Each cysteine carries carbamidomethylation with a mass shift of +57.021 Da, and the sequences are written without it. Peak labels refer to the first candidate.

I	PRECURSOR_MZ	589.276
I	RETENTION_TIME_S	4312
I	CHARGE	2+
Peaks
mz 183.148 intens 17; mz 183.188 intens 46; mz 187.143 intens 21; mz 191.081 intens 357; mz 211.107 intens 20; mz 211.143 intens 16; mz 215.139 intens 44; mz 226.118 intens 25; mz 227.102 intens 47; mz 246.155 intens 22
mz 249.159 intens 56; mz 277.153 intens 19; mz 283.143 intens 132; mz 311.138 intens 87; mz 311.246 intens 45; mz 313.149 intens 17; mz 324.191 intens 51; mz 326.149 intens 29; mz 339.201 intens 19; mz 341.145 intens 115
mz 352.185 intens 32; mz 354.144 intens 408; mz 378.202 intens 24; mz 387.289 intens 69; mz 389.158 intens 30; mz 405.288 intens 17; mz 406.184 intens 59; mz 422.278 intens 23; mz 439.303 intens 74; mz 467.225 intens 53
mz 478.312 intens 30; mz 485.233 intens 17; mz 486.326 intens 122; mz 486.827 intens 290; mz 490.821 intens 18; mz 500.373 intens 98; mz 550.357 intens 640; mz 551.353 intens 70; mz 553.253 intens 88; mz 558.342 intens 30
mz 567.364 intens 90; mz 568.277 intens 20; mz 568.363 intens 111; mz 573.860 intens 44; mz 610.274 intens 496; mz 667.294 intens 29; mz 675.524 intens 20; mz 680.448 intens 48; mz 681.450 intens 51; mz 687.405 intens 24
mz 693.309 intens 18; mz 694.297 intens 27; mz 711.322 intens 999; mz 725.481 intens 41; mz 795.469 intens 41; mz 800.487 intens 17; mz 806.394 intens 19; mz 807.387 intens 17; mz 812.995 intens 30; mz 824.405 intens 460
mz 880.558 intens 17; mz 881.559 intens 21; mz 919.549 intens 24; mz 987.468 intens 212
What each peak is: y2 +AR = 246.155, y3 +C = 406.184, y4 +F = 553.253, y5 +G = 610.274, y6 +T = 711.322, y7 +I = 824.405, y8 +Y = 987.468, b1 +(carb)-F = 191.081, b2 +Y = 354.144, b3 +I = 467.225, b4 +T = 568.277, y3-NH3 = 389.158, y6-H2O = 693.309, y6-NH3 = 694.297, y7-H2O = 806.394, y7-NH3 = 807.387, y8-H2O++ = 485.233, a2 = 326.149, internal-IT-CO = 187.143, internal-IT = 215.139, internal-YI-CO = 249.159, internal-YI = 277.153, internal-YIT = 378.202
Best match: (carb)-FYITGFCAR - very high
Modifications: carbamylation on the N-terminus
Theoretical neutral mass: 1176.5386 Da
Matched intensity: 56%
Cleavages seen: 7 of 8
Protein match: Zinc finger CCCH domain-containing protein 4 (ZC3H4, Q9UPT8)
Protein positions: 427-435

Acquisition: Taxon: Homo sapiens. For digestion, trypsin was used. Ions fragmented via HCD.